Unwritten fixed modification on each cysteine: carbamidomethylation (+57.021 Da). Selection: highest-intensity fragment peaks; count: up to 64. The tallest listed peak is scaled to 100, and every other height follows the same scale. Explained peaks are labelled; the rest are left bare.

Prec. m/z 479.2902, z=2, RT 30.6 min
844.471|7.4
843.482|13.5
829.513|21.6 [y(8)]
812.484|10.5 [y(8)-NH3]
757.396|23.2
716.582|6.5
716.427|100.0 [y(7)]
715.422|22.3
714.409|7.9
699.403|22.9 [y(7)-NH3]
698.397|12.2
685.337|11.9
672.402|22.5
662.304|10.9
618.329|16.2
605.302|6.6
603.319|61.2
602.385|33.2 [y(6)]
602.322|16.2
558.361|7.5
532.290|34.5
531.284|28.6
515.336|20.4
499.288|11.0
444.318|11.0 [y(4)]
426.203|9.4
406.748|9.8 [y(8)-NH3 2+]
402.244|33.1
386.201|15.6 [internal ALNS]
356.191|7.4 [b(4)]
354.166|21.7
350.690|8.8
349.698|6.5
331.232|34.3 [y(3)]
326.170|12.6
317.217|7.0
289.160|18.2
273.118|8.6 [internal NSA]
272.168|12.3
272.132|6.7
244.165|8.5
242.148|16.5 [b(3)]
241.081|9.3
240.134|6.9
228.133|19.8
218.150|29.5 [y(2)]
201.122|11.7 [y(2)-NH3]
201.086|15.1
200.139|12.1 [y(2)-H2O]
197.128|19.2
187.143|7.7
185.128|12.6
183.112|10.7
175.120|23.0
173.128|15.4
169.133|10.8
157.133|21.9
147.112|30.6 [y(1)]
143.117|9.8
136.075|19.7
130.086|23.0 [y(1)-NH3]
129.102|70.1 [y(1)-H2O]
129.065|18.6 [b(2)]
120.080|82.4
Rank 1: GALNSAILAK
Assignment confidence: 99%
Modifications: none
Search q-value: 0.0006
From protein: Serine racemase (serr-1, Q93968)
Residues whose order the peaks leave open: G1-A2, S5-A6

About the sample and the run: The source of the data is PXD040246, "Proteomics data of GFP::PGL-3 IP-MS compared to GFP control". Organism(s): Caenorhabditis elegans. Recorded for this sample: material: embryos; treatment: heat stress (26 °C); extract: GFP-Trap immunoprecipitation. Enzymatic digestion was performed using trypsin. Spectra from Orbitrap Exploris 480, fragmentation method HCD.